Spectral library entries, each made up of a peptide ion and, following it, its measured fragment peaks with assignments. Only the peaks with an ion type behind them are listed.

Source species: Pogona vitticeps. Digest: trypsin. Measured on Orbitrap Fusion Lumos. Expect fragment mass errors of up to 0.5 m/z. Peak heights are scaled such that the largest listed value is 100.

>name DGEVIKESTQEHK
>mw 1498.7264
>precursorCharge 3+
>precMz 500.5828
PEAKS
173.1|22 <b2+>; 284.2|19 <y2+>; 302.1|35 <b3+>
401.2|14 <b4+>; 413.4|13 <y3+>; 443.4|17 <y11+++>
471.3|21 <b9-H2O++>; 494.0|92 <y8++>; 523.3|14 <y4-H2O+>
541.5|30 <y9-H2O++ or y4+>; 550.5|84 <y9++>; 600.0|100 <y10++>
642.3|22 <y5+ or b6+>; 655.6|26 <y11-H2O++>; 664.5|40 <y11++>
693.0|28 <y12++>; 712.3|18 <y6-NH3+>; 729.4|32 <y6+>
840.4|25 <b8-H2O+ or y7-H2O+>; 858.4|59 <y7+ or b8+>; 986.5|31 <y8+>
END
Est. probability: 0.99

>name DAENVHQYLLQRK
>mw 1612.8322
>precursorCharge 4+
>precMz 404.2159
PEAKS
274.2|62 <y6+++>; 303.3|23 <y2+>; 431.3|75 <y3+>
475.1|27 <y7++>; 479.3|21 <b8++>; 543.5|74 <y8++>
544.4|100 <y4+>; 592.8|24 <y9++ or b10++>; 650.0|41 <y10++>
657.5|32 <y5+>; 820.5|30 <y6+>; 948.6|30 <y7+>
END
Est. probability: 0.99